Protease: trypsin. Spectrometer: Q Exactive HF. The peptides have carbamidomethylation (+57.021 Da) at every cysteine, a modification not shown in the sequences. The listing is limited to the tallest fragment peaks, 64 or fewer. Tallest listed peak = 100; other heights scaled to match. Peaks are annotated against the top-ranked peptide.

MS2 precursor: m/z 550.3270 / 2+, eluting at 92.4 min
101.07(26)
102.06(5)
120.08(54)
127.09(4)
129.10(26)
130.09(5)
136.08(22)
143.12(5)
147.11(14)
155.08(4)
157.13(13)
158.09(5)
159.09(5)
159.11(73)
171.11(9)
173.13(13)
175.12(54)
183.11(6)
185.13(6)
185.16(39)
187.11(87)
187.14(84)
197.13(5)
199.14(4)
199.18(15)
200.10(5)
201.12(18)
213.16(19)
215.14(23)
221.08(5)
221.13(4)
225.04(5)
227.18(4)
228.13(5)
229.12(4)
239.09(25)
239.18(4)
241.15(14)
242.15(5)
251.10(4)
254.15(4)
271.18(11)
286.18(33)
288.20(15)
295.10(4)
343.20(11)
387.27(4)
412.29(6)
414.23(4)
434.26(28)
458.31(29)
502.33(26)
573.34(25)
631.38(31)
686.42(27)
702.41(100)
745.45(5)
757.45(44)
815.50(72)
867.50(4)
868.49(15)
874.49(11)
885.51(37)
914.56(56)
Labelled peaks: 187.14 [a2], 175.12 [y1], 757.45 [y7], 885.51 [y8], 458.31 [y4], 434.26 [y8-18^2+], 686.42 [y6], 101.07 [imm Q], 573.34 [y5], 215.14 [b2], 868.49 [y8-17], 288.20 [y2], 271.18 [y2-17], 343.20 [b3], 197.13 [b2-18], 158.09 [y1-17], 387.27 [y3], 867.50 [y8-18], 414.23 [b4]
Best hit: TLQALDAVIR
Conf.: firm, 99%
Mods: none | Theoretical neutral mass: 1098.6397 Da | Precursor error: -0.2 ppm | Explained intensity: 34% | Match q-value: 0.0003 | Observed mass: 1098.639 Da | Order not fixed by the main ion series: T1-L2
Probable second peptide in the scan: SVVIAETIIR (2+, m/z 550.84): 187.11 [b2], 286.18 [b3], 502.33 [y4], 631.38 [y5], 702.41 [y6], 815.50 [y7], 914.56 [y8]